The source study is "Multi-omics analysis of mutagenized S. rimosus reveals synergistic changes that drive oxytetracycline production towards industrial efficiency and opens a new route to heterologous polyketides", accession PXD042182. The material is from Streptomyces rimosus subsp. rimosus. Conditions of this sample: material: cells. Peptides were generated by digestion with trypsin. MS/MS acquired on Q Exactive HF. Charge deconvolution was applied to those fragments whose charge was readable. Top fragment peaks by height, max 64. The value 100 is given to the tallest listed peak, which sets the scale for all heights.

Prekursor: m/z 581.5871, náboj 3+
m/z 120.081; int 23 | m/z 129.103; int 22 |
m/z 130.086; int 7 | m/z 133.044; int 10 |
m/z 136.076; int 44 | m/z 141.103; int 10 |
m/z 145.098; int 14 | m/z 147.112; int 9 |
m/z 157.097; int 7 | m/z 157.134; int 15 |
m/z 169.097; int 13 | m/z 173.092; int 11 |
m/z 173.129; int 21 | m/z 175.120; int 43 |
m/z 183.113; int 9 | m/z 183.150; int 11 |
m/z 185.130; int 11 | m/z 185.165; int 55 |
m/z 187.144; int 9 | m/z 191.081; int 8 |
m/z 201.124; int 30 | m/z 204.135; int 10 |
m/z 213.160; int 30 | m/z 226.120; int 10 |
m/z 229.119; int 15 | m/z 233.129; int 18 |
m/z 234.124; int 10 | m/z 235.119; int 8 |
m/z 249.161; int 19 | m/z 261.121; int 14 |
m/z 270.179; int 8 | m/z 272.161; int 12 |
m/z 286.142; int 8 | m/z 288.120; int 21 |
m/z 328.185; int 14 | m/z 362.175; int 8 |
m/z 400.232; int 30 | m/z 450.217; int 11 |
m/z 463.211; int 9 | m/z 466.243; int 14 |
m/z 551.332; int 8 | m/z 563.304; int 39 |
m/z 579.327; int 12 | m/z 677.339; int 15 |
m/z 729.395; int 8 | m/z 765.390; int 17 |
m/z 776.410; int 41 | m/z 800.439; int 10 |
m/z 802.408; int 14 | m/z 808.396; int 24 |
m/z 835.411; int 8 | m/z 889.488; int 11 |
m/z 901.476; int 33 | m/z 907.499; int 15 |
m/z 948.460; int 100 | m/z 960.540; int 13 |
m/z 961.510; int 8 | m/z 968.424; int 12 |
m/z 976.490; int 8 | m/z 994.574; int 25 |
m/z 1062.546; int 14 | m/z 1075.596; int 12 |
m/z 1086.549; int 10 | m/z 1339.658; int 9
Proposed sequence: TEGVC[+57.0215]DIC[+57.0215]GGDLYQR
ID confidence: good, 90%
Other candidates: nothing close
Modifications: carbamidomethylation on C5 and carbamidomethylation on C8
Monoisotopic mass: 1741.7400 Da
Matched intensity: 16%
Precursor neutral mass: 1741.739 Da
Residues the ladder does not order: T1-G3, V4-I7, G9-D11, Y13-Q14
Marked peaks: {"y1": 175.120, "y3": 466.243, "y4": 579.327, "y7": 808.396, "y8": 968.424, "b3": 288.120, "imm. C(cam)": 133.044, "imm. Y": 136.076}